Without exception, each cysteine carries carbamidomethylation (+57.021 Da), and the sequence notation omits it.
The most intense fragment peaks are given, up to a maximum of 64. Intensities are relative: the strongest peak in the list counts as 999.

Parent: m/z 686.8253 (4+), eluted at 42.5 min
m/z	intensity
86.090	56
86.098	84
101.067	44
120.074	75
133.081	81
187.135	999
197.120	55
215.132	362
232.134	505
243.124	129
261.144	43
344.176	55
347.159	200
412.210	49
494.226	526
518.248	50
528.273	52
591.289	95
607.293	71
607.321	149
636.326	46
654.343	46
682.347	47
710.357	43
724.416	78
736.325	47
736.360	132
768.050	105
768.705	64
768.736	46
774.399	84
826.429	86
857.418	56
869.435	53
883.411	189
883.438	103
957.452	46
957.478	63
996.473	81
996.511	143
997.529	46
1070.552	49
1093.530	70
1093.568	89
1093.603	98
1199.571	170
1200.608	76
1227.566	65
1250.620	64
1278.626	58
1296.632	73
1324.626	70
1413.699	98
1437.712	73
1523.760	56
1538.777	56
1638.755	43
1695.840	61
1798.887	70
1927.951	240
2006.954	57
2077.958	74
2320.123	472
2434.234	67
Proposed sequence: M[+15.9949]LEIYSTQAKASM[+15.9949]DLVNQAWEGVK
Est. probability: 45%
Neutral mass: 2743.272 Da
Assignments:
86.090	56	?
86.098	84	imm. L/I
101.067	44	?
120.074	75	?
133.081	81	?
187.135	999	?
197.120	55	?
215.132	362	?
232.134	505	?
243.124	129	?
261.144	43	?
344.176	55	?
347.159	200	?
412.210	49	?
494.226	526	?
518.248	50	?
528.273	52	?
591.289	95	b10++
607.293	71	?
607.321	149	?
636.326	46	?
654.343	46	?
682.347	47	prec-H2O++++
710.357	43	?
724.416	78	?
736.325	47	?
736.360	132	?
768.050	105	?
768.705	64	?
768.736	46	?
774.399	84	?
826.429	86	?
857.418	56	?
869.435	53	?
883.411	189	?
883.438	103	?
957.452	46	?
957.478	63	?
996.473	81	?
996.511	143	y18++
997.529	46	?
1070.552	49	?
1093.530	70	?
1093.568	89	?
1093.603	98	?
1199.571	170	?
1200.608	76	?
1227.566	65	?
1250.620	64	?
1278.626	58	?
1296.632	73	?
1324.626	70	?
1413.699	98	?
1437.712	73	?
1523.760	56	?
1538.777	56	?
1638.755	43	?
1695.840	61	?
1798.887	70	?
1927.951	240	b17
2006.954	57	?
2077.958	74	?
2320.123	472	?
2434.234	67	?

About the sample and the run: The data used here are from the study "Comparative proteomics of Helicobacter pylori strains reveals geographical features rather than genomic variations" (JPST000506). Sample details: organism: Helicobacter pylori. The sample was digested using trypsin.